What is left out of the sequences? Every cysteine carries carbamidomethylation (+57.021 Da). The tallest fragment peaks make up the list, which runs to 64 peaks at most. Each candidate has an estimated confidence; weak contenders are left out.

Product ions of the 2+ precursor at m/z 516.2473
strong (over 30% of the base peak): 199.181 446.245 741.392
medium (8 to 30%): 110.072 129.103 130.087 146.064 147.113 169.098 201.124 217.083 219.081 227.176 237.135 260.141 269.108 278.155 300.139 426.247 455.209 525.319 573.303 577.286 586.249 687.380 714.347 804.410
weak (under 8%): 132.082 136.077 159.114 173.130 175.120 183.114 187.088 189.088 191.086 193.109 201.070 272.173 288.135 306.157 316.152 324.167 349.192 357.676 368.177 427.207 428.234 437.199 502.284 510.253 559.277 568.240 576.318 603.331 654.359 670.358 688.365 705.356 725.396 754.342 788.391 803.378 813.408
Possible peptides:
1) MSVHMPAMK (prob. 0.99)
PTMs: none | Molecular formula: C43H74N12O11S3 | Monoisotopic mass: 1030.4762 Da | Precursor error: +3.7 ppm | Explained intensity: 45% | Bond coverage: 7 of 8 | Protein: Cerebral dopamine neurotrophic factor (CDNF, Q49AH0) | Position in protein: 103-111 | Taxon: Homo sapiens
Ions assigned: 110.07 [H immonium]; 129.10 [y1-H2O]; 130.09 [y1-NH3]; 147.11 [y1]; 191.09 [a2]; 201.07 [b2-H2O]; 219.08 [b2]; 260.14 [y2-H2O]; 278.16 [y2]; 300.14 [b3-H2O]; 306.16 [int SVH-H2O]; 324.17 [int SVH]; 349.19 [y3]; 357.68 [y6^2]; 368.18 [int VHM]; 428.23 [y4-H2O]; 437.20 [b4-H2O]; 446.25 [y4]; 455.21 [b4]; 568.24 [b5-H2O]; 577.29 [y5]; 586.25 [b5]; 714.35 [y6]; 754.34 [b7]; 813.41 [y7]

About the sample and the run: Sample: Homo sapiens. Peptides were fragmented with HCD.